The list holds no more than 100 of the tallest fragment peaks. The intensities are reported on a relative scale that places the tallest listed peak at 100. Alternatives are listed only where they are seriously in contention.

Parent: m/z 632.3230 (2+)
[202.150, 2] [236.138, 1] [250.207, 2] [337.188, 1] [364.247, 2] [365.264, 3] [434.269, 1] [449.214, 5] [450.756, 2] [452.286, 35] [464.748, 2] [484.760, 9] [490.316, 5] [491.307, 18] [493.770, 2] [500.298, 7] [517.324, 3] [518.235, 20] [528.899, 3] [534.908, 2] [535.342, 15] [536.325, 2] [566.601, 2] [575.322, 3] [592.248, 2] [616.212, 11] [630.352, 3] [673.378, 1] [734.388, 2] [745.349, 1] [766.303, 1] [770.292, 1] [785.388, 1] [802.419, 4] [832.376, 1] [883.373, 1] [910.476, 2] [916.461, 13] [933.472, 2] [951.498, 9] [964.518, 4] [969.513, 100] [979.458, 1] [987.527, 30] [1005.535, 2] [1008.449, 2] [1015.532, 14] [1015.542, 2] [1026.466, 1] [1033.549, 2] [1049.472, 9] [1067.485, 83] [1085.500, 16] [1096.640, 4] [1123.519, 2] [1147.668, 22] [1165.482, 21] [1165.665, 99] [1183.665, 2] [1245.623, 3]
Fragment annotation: 250.207 y2+ +VK(+4.03), 364.247 y3+ +N, 630.352 y5+ +HE, 964.518 y8+ +GR(+6.02)D, 1096.640 y9+ +K(+4.03), 202.150 b2-H3PO4+, 536.325 b5-H3PO4+, 673.378 b6-H3PO4+, 337.188 b6-H3PO4++, 802.419 b7-H3PO4+, 883.373 b7-NH3+, 916.461 b8-H3PO4+, 1015.532 b9-H3PO4+
Possible peptides:
  S(+79.97)K(+4.03)GR(+6.02)DHENVK(+4.03): fairly high
Modified residues: phosphorylation on S1, a SILAC label on K2, a heavy SILAC label on R4 and a SILAC label on K10
Monoisotopic mass: 1262.6316 Da
Mass error: -0.1 ppm
Intensity explained: 9%
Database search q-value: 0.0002
From protein: Peptidyl-prolyl cis-trans isomerase G (PPIG, Q13427)
Residues whose order the peaks leave open: G3-D5, H6-E7, V9-K10

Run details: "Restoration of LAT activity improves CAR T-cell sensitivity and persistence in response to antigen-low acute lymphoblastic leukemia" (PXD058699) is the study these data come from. Origin (species): Homo sapiens. The peptides come from proteins digested with trypsin. Note that the instrument was Q Exactive HF-X. Peaks come from MaxQuant's processed lists, in which most multiply charged fragments are given as 1+.